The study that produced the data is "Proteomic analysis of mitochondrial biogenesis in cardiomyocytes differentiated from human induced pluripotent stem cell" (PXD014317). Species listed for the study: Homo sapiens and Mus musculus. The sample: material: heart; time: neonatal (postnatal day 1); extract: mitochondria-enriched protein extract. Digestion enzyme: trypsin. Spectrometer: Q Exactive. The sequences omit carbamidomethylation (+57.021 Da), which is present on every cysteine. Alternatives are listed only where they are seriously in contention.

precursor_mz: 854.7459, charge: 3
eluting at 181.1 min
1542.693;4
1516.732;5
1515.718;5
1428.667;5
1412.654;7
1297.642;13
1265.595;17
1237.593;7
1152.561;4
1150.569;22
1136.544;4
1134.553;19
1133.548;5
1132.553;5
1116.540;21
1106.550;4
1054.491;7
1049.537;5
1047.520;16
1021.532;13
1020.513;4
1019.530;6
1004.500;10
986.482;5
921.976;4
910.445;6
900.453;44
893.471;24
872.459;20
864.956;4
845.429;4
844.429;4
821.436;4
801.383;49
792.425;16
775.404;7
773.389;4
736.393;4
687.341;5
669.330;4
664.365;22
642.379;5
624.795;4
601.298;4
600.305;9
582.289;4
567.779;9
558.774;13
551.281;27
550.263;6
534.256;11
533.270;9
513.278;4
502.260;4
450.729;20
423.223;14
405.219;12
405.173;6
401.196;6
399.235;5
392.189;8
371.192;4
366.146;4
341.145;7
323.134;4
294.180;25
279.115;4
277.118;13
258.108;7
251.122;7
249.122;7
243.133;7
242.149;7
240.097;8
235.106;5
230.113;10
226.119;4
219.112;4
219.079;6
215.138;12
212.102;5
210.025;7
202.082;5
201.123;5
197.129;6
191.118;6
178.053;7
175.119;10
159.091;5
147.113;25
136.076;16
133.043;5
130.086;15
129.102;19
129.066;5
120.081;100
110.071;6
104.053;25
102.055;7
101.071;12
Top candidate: RIEGGSSNVFSMFEQTQIQEFK
Reliability: very high, 99%
Monoisotopic mass: 2561.2220 Da
Precursor mass error: -2.4 ppm
Measured neutral mass: 2561.216 Da
Peak labels:
147.113  y1+
294.180  y2+
423.223  y3+
551.281  y4+
664.365  y5+
792.425  y6+
893.471  y7+
1021.532  y8+
1150.569  y9+
1297.642  y10+
1515.718  y12+
399.235  b3+
513.278  b5+
600.305  b6+
687.341  b7+
801.383  b8+
401.196  b8++
900.453  b9+
450.729  b9++
1047.520  b10+
1134.553  b11+
567.779  b11++
1265.595  b12+
1412.654  b13+
129.102  y1-H2O+
130.086  y1-NH3+
533.270  y4-H2O+
534.256  y4-NH3+
775.404  y6-NH3+
1004.500  y8-NH3+
502.260  y8-H2O++
1132.553  y9-H2O+
1133.548  y9-NH3+
191.118  b3-H2O++
669.330  b7-H2O+
392.189  b8-H2O++
1116.540  b11-H2O+
558.774  b11-H2O++
773.389  a8+
872.459  a9+
1019.530  a10+
1106.550  a11+
1237.593  a12+
202.082  internal SN
212.102  internal QT-H2O
215.138  internal IE-CO
219.079  internal SM
230.113  internal QT
235.106  internal FS
240.097  internal EQ-H2O
242.149  internal QI
243.133  internal IE
249.122  internal FE-CO
251.122  internal MF-CO
258.108  internal EQ
277.118  internal FE
279.115  internal MF
366.146  internal FSM
371.192  internal IQE
405.173  internal FEQ
101.071  Q immonium
102.055  E immonium
104.053  M immonium
120.081  F immonium
1516.732  y12+ isotope